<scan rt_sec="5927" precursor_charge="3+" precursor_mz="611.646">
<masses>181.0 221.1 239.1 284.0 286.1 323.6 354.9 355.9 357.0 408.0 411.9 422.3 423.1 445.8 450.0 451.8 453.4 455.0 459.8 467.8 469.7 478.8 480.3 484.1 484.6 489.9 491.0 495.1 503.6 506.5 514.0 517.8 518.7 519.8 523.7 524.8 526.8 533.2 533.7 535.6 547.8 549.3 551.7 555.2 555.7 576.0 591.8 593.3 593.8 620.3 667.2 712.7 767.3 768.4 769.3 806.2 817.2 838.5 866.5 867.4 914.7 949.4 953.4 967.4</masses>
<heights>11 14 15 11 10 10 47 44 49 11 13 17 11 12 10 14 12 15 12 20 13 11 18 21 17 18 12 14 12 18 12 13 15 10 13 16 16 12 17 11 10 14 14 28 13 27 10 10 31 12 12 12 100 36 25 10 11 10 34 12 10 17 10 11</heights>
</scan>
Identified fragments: b2-NH3+ (239.1); a3+ (357.0); y4+ (422.3); y5-H2O+ or b10++ (533.2); y10++ (533.7); b5+ (555.2); b7+ (767.3); b7+ iso1 (768.4); y7+ (769.3); b8+ (866.5); b8+ iso1 (867.4); y9+ (967.4)
Putative peptide: RVEGLPDVPTFAEAGM(ox)K (0.90)
Elemental formula: C80H129N21O26S
Theoretical neutral mass: 1831.9138 Da
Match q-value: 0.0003
Measured neutral mass: 1831.916 Da
Residues whose order the peaks leave open: R1-L5, P6-D7, P9-T10, F11-E13, A14-K17

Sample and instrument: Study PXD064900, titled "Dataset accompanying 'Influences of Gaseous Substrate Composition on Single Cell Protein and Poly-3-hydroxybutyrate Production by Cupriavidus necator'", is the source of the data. Sample from Cupriavidus necator H16. Proteins were proteolysed with trypsin. Spectrometer: Orbitrap Fusion Lumos. The fragment scans are low resolution (about ±0.5 m/z).